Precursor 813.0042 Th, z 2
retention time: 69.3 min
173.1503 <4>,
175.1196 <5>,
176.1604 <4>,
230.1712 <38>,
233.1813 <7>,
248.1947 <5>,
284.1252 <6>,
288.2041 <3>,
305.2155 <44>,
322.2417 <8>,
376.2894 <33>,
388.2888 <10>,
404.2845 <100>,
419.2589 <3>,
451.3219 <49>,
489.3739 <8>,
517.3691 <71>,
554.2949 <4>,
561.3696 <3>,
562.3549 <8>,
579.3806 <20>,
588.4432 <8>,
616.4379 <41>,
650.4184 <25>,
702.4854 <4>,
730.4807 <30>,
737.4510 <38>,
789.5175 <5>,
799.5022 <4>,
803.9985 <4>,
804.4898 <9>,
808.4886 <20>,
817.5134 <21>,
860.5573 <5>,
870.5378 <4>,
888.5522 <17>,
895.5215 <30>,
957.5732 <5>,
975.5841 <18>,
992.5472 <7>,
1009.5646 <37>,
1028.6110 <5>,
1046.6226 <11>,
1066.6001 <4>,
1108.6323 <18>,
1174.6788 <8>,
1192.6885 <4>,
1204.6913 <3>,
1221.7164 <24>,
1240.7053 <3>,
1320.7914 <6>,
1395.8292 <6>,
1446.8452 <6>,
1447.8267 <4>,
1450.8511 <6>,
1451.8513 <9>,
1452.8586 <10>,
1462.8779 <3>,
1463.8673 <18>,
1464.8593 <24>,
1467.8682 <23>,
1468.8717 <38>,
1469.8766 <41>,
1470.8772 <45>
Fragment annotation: 451.3219 [y1 +K[TMTpro]]; 579.3806 [y2 +Q]; 650.4184 [y3 +A]; 737.4510 [y4 +S]; 808.4886 [y5 +A]; 895.5215 [y6 +S]; 1009.5646 [y7 +N]; 1108.6323 [y8 +V]; 1221.7164 [y9 +L]; 404.2845 [b1 +[TMTpro]-V]; 517.3691 [b2 +L]; 616.4379 [b3 +V]; 730.4807 [b4 +N]; 817.5134 [b5 +S]; 888.5522 [b6 +A]; 975.5841 [b7 +S]; 1046.6226 [b8 +A]; 1174.6788 [b9 +Q]; 561.3696 [y2-H2O]; 562.3549 [y2-NH3]; 1204.6913 [y9-NH3]; 799.5022 [b5-H2O]; 870.5378 [b6-H2O]; 957.5732 [b7-H2O]; 1028.6110 [b8-H2O]; 376.2894 [a1]; 489.3739 [a2]; 588.4432 [a3]; 702.4854 [a4]; 789.5175 [a5]; 860.5573 [a6]; 803.9985 [parent-H2O++]; 804.4898 [parent-NH3++]; 305.2155 [tag ion]
Suggested sequence: [TMTpro]-VLVNSASAQK[TMTpro], near certain
PTMs: a TMTpro tag on the N-terminus and a TMTpro tag on K10; Chemical formula: C59[13C]14H127N15[15N]4O21; Monoisotopic mass: 1623.9805 Da; Precursor error: +8.2 ppm; From protein: CLIP-associating protein 2 (Clasp2, Q8BRT1); Residues: 489-498; Protein's organism: Mus musculus; Neutral mass: 1623.994 Da; Order not shown by the fragments: none

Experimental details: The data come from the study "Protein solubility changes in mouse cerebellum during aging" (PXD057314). Taxon: Mus musculus. The sample: run type: fraction series; material: cerebellum; fraction: 20. Peptides were produced with trypsin as the protease. Peptides were fragmented with HCD and the spectra were recorded on Orbitrap Exploris 480.